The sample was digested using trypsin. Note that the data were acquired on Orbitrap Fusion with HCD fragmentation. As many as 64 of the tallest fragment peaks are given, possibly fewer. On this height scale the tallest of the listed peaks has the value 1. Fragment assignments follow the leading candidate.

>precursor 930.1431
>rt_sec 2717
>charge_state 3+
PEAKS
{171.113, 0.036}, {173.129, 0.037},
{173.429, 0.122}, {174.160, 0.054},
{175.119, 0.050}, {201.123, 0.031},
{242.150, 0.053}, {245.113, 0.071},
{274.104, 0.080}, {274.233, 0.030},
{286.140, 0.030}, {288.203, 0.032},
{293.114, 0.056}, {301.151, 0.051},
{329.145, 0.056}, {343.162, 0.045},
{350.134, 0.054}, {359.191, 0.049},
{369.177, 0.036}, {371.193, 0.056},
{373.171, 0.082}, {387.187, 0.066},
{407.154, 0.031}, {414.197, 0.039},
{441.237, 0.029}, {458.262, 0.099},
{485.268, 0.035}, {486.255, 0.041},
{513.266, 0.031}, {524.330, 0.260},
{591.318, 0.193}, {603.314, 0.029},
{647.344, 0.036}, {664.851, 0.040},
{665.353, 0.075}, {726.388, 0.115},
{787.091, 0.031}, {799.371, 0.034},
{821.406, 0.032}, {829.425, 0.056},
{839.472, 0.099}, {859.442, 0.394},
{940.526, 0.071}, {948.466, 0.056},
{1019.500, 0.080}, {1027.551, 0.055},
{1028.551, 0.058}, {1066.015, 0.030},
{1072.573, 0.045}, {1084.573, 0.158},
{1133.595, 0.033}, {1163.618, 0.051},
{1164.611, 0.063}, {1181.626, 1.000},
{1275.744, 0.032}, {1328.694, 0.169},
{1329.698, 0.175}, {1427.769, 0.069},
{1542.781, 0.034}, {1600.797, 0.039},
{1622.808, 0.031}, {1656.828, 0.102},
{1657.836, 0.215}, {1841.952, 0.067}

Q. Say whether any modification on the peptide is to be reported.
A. No, there is none to report.

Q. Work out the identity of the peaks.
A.
- internal-GL, 171.113
- a2+, 173.129
- y1+, 175.119
- b2+, 201.123
- internal-GIA, 242.150
- internal-TDG, 274.104
- internal-DGL, 286.140
- y2+, 288.203
- internal-YE, 293.114
- internal-GGDV, 329.145
- internal-IGGD, 343.162
- internal-YEG, 350.134
- internal-GSTL, 359.191
- internal-EGIA, 371.193
- b4+, 373.171
- internal-TDGL, 387.187
- a5+, 458.262
- b5+, 486.255
- y4+, 524.330
- y11++, 591.318
- y12++, 664.851
- y6+, 726.388
- y7+, 839.472
- y8+, 940.526
- b9+, 948.466
- b10+, 1019.500
- y9+, 1027.551
- y9+ isotope, 1028.551
- y10+, 1084.573
- y11-H2O+, 1163.618
- y11-H2O+ isotope, 1164.611
- y11+, 1181.626
- y12+, 1328.694
- y12+ isotope, 1329.698
- y13+, 1427.769
- y14+, 1542.781
- y16+, 1656.828

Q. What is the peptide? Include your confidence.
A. VTDGLYEGIAIGGDVFPGSTLSDHVLR, probability 99%

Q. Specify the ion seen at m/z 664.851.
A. The peak at m/z 664.851 is assigned to y12++, which represents the last 12 residues (FPGSTLSDHVLR), charge 2+.

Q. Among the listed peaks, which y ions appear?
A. y1, y2, y4, y6, y7, y8, y9, y10, y11, y12, y13, y14 and y16.